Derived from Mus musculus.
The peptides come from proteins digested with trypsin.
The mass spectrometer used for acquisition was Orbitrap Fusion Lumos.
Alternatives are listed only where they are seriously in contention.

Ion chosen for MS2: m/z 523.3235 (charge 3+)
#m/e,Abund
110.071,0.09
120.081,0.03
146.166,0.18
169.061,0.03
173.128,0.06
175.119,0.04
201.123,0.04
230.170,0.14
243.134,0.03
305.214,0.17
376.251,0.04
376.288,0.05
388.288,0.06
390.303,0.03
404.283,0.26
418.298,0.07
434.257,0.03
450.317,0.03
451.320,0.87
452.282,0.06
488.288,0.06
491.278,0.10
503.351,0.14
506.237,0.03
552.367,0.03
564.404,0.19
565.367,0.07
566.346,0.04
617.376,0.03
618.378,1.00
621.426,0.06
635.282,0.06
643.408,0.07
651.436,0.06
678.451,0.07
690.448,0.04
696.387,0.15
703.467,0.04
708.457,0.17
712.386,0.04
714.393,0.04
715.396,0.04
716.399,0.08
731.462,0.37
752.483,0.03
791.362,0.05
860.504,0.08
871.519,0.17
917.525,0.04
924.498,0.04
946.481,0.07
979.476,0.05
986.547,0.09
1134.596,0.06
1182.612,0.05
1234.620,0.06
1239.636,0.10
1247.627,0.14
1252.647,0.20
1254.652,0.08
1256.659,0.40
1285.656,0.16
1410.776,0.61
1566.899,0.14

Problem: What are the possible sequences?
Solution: [+304.2071]-VVDLEGSLK[+304.2071], 99%

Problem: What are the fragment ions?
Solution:
173.128	internal SL-CO
201.123	internal SL
243.134	internal LE
305.214	intact tag
376.288	a1
404.283	b1
451.320	y1
503.351	b2
564.404	y2
618.378	b3
651.436	y3
690.448	y4-H2O
703.467	a4
708.457	y4
731.462	b4
860.504	b5
917.525	b6
986.547	b7-H2O

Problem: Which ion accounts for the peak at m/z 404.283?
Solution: You are looking at b1 at m/z 404.283, which corresponds to the first residue (V), charge 1+.

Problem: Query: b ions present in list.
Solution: b1, b2, b3, b4, b5 and b6.

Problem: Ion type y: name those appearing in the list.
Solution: y1, y2, y3 and y4.

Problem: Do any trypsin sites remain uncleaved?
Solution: It has none.